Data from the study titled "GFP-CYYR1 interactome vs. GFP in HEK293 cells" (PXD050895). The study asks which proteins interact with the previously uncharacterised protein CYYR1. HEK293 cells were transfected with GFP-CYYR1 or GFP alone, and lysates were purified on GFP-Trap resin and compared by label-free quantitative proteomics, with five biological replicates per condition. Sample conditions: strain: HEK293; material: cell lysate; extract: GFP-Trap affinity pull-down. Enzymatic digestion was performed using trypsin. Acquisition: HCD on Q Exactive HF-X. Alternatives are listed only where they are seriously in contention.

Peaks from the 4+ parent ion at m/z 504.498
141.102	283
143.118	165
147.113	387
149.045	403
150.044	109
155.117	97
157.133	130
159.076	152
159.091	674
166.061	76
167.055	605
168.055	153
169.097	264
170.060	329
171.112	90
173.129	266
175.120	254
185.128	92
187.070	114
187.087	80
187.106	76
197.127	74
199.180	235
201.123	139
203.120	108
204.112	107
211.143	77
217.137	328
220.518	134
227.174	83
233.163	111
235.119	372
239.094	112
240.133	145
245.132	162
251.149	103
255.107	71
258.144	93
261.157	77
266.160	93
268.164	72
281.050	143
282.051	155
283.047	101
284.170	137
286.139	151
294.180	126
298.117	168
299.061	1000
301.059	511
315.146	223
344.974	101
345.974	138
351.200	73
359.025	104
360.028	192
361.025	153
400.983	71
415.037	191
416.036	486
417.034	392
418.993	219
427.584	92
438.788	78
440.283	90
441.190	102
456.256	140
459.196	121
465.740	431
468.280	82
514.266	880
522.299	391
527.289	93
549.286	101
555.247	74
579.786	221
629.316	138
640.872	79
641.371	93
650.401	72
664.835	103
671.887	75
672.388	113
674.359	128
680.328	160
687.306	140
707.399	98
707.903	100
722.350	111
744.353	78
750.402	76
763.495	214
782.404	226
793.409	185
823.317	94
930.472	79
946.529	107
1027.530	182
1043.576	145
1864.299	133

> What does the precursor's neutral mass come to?
First m/z − 1.00728, then × 4: 2013.963 Da.

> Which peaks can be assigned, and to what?
147.113 → y1 +K
284.170 → y2 +H
549.286 → y4 +HQ
680.328 → y5 +M
793.409 → y6 +L
930.472 → y7 +H
465.740 → y7(2+)
1027.530 → y8 +P
514.266 → y8(2+)
579.786 → y9(2+) +M
629.316 → y10(2+) +V
664.835 → y11(2+) +A
722.350 → y12(2+) +D
315.146 → b2 +WQ
459.196 → b4 +GS
687.306 → b6 +LD
266.160 → y2-H2O
298.117 → b2-NH3
441.190 → b4-H2O
555.247 → b5-NH3
240.133 → int. GSL-H2O
258.144 → int. GSL
286.139 → int. DAV
744.353 → int. PHLMHQ
159.091 → W immonium

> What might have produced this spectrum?
WQGSLDAVMPHLMHQHK (prob. 0.99)